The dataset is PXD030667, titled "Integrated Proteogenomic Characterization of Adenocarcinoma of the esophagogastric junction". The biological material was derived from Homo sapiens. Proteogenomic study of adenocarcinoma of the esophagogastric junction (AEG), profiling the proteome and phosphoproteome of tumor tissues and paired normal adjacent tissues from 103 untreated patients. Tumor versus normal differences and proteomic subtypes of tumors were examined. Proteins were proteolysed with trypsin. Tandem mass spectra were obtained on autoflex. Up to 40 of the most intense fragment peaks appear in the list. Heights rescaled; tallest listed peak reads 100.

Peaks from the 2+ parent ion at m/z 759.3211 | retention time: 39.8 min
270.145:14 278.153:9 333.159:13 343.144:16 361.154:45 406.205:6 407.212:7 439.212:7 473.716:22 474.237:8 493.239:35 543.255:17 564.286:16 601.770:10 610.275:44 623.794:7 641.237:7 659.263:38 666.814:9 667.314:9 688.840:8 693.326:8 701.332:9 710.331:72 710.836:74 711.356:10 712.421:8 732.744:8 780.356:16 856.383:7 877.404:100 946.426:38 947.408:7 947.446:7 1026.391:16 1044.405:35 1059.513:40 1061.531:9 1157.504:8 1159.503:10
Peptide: SLC(+57.02)LS(+79.97)PSEASQMK
Probability: 99%
Chemical formula: C58H101N16O25PS2
Precursor mass error: -1.7 ppm
Explained intensity: 86%
Backbone bonds with an ion: 10 of 12
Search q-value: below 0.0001
Protein match: Anaphase-promoting complex subunit 1 (ANAPC1, Q9H1A4)
Residues: 727-739
Species: Homo sapiens
Measured neutral mass: 1516.628 Da
Peak assignments:
m/z 278.15: y2 +MK
m/z 406.21: y3 +Q
m/z 493.24: y4 +S
m/z 564.29: y5 +A
m/z 693.33: y6 +E
m/z 780.36: y7 +S
m/z 877.40: y8 +P
m/z 439.21: y8^2
m/z 1044.41: y9 +S(+79.97)
m/z 1157.50: y10 +L
m/z 659.26: y11^2 +C(+57.02)
m/z 361.15: b3 +SLC(+57.02)
m/z 474.24: b4 +L
m/z 641.24: b5 +S(+79.97)
m/z 946.43: y9-H3PO4
m/z 1026.39: y9-H2O
m/z 473.72: y9-H3PO4^2
m/z 1059.51: y10-H3PO4
m/z 610.28: y11-H3PO4^2
m/z 666.81: y12-H3PO4^2
m/z 343.14: b3-H2O
m/z 543.26: b5-H3PO4
m/z 856.38: b8-H3PO4
m/z 333.16: a3
m/z 710.33: precursor-H3PO4^2
m/z 667.31: y12-H3PO4^2 M+1
m/z 710.84: precursor-H3PO4^2 M+1